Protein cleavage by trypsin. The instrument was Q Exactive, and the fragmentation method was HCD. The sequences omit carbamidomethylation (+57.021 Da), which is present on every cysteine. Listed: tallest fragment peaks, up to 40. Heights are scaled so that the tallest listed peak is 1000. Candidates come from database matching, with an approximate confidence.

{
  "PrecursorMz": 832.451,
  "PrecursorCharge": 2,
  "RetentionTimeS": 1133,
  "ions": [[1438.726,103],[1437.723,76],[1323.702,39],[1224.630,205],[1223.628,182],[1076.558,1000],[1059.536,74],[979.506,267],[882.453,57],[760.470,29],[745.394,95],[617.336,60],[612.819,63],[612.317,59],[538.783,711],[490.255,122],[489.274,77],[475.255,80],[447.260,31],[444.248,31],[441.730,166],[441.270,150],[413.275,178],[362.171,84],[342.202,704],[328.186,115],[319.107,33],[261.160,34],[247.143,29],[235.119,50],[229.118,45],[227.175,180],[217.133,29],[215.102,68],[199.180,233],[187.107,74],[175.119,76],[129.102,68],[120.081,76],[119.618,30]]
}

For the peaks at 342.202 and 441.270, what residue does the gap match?
The observed gap, 99.068, agrees with the residue mass of valine (V), 99.068.

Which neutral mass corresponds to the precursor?
1662.887 Da, the result of (m/z minus 1.00728) times 2.

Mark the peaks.
y1 +R 175.119
y4 +SQV 489.274
y5 +Q 617.336
y6 +Q 745.394
y7 +H 882.453
y7 2+ 441.730
y8 +P 979.506
y8 2+ 490.255
y9 +P 1076.558
y9 2+ 538.783
y10 +F 1223.628
y10 2+ 612.317
y12 +DV 1437.723
b2 +II 227.175
b3 +D 342.202
b4 +V 441.270
y9-NH3 1059.536
a2 199.180
a4 413.275
int. DV-CO 187.107
int. DV 215.102
int. ID 229.118
int. PH 235.119
int. VF 247.143
int. IDV 328.186
int. DVF 362.171
int. IDVF 475.255
imm(F) 120.081
y10 2+ iso1 612.819
y10 iso1 1224.630
y12 iso1 1438.726

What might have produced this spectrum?
IIDVFPPHQQSQVR
Estimated confidence: 99%

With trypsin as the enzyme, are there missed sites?
Missed cleavages: none.